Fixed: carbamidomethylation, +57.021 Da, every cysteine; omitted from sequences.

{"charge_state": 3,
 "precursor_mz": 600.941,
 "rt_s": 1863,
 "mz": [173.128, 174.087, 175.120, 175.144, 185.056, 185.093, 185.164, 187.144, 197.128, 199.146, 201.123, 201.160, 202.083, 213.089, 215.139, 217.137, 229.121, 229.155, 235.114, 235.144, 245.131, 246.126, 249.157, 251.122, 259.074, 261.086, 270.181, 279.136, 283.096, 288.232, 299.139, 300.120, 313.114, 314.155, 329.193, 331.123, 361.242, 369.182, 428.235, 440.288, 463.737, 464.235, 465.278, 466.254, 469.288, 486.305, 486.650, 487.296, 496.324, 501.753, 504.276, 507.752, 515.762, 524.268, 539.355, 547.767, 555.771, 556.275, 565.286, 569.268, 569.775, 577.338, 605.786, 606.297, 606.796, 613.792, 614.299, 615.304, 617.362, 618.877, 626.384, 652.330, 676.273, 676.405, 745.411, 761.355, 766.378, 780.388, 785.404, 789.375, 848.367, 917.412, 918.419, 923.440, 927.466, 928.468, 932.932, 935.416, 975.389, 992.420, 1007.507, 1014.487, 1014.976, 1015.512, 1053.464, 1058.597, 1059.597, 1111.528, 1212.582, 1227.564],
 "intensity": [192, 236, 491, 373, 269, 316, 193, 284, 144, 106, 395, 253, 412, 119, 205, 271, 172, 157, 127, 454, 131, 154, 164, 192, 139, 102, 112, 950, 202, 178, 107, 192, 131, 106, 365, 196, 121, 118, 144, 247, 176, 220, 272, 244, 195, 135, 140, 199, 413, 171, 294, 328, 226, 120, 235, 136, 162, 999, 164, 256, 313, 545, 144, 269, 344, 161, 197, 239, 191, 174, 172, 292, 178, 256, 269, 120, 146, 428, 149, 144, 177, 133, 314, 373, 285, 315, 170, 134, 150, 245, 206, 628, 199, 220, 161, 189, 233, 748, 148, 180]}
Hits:
- NSEMIDPSFQWHGPR (0.99)
Modifications: none | Intensity explained: 30% | Precursor neutral mass: 1799.801 Da | Order not shown by the fragments: N1-S2, M4-I5, G13-P14
Marked peaks:
- y9 2+, 556.275
- y9, 1111.528
- y8, 1014.487
- y1, 175.120
- y6, 780.388
- b2, 202.083
- y3, 329.193
- y8 2+, 507.752
- y7 isotope, 928.468
- y5, 652.330
- y7, 927.466
- b2-NH3, 185.056
- y4, 466.254
- a2, 174.087
- y7 2+, 464.235
- y10 2+ isotope, 614.299
- b3, 331.123
- int(DPS), 300.120
- y10 2+, 613.792
- y9-NH3 2+, 547.767
- b3-H2O, 313.114

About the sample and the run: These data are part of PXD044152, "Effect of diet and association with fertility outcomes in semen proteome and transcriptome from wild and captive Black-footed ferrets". The sample was taken from Mustela nigripes. For digestion, trypsin was used.